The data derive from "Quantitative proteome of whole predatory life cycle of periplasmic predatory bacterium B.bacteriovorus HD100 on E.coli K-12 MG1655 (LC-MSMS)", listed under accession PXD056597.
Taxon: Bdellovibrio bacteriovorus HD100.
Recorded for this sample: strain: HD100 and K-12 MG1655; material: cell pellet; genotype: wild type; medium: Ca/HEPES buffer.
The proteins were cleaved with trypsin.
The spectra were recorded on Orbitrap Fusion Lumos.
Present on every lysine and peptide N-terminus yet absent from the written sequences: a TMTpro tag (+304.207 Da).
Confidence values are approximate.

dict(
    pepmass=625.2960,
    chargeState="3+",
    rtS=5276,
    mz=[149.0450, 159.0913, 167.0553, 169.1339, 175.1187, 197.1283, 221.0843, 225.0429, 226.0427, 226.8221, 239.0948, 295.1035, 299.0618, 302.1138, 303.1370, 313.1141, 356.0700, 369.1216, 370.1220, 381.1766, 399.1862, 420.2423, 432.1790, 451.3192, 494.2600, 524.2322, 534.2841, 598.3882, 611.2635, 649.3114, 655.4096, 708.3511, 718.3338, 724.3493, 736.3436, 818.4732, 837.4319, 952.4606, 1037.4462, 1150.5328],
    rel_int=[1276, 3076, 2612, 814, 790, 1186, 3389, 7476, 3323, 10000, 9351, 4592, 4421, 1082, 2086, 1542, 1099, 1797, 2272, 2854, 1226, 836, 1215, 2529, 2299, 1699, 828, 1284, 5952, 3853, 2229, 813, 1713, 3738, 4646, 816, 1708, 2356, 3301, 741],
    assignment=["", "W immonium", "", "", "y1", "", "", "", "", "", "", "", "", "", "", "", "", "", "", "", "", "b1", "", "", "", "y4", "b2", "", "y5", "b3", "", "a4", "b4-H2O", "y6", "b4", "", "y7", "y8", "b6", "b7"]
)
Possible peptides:
* DNDSWDLLSSMMR 99%
Modifications: only the fixed ones
Calculated monoisotopic mass: 1872.8671 Da
Mass error: -0.5 ppm
Share of listed intensity explained: 33%
Backbone bonds with an ion: 10 of 12
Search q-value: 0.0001
Protein match: Putative lipoprotein (Bd0296, Q6MR05)
Organism: Bdellovibrio bacteriovorus
Observed mass: 1872.866 Da